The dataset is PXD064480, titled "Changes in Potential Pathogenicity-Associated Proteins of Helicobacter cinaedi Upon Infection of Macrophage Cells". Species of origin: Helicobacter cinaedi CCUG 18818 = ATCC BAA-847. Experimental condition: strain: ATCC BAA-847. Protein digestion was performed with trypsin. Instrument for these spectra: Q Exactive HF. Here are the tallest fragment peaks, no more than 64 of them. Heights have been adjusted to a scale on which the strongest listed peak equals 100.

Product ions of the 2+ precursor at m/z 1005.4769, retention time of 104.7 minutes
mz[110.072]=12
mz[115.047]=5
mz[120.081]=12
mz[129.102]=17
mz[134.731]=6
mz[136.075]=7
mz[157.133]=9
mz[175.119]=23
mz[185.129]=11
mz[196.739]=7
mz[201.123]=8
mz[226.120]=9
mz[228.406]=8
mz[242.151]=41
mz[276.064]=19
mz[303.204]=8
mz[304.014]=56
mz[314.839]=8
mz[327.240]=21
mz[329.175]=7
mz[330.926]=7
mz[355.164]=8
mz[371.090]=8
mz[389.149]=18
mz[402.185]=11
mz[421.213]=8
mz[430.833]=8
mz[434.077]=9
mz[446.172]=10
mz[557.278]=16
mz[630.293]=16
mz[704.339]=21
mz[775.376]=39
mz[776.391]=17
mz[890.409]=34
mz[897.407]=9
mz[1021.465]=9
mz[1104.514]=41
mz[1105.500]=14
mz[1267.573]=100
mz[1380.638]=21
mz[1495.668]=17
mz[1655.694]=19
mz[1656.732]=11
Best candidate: LAGLC(+57.02)DIYVN(+0.98)DAFGTSHR, 0.98
Modifications: carbamidomethylation on C5 and deamidation on N10 | Calculated mass: 2008.9313 Da | Matched intensity: 64% | Cleavages seen: 12 of 17 | From protein: Phosphoglycerate kinase (pgk, A0AAI8MM31) | Location: 142-159 | Species: Helicobacter cinaedi
Marked peaks: y11 = 1267.573; b3 = 242.151; y10 = 1104.514; y7 = 775.376; y8 = 890.409; y1 = 175.119; y12 = 1380.638; y6 = 704.339; int(C(+57.02)D) = 276.064; y14 = 1655.694; int(LC(+57.02)D) = 389.149; y13 = 1495.668; y5 = 557.278; b6 = 630.293; immonium H = 110.072; immonium F = 120.081; b2 = 185.129; int(GLC(+57.02)D) = 446.172; a2 = 157.133; immonium Y = 136.075